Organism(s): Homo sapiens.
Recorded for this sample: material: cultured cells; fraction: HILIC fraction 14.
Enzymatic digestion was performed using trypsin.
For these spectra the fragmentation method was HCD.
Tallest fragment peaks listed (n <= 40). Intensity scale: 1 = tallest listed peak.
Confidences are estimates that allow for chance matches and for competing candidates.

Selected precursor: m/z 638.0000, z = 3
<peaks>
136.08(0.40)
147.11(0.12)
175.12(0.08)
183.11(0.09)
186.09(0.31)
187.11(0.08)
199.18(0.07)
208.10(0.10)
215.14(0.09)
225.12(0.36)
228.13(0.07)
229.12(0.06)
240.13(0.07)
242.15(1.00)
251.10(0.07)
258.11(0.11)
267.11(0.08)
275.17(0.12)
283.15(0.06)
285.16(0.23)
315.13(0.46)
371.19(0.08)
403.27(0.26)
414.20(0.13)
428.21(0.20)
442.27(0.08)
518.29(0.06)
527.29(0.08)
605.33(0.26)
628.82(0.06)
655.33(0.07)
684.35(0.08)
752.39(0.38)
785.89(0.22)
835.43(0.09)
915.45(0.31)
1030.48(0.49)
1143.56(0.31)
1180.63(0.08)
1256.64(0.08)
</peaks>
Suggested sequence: LQVGQELIDYFSDKQK at M+1
ID confidence: probable, 90%
PTMs: none
Elemental formula: C86H135N21O28
Calculated mass: 1909.9785 Da
Intensity explained: 86%
Bonds covered: 12 of 15
From protein: CLIP-associating protein 1 (CLASP1, Q7Z460)
Organism: Homo sapiens
Neutral mass: 1910.978 Da (M+1 peak)
Order taken from the database: L1-Q2, G4-E6
Matched peaks:
136.08 imm Y
147.11 y1
186.09 internal GQ
225.12 b2-NH3
228.13 internal QV
229.12 internal ID
242.15 b2
258.11 internal QE
275.17 y2
285.16 internal QVG
315.13 internal GQE
371.19 internal QEL
403.27 y3
414.20 internal VGQE
428.21 internal GQEL
518.29 y4
605.33 y5
628.82 y10^2
655.33 b6
684.35 y11-H2O^2
752.39 y6
785.89 y13^2
835.43 y14^2
915.45 y7
1030.48 y8
1143.56 y9
1256.64 y10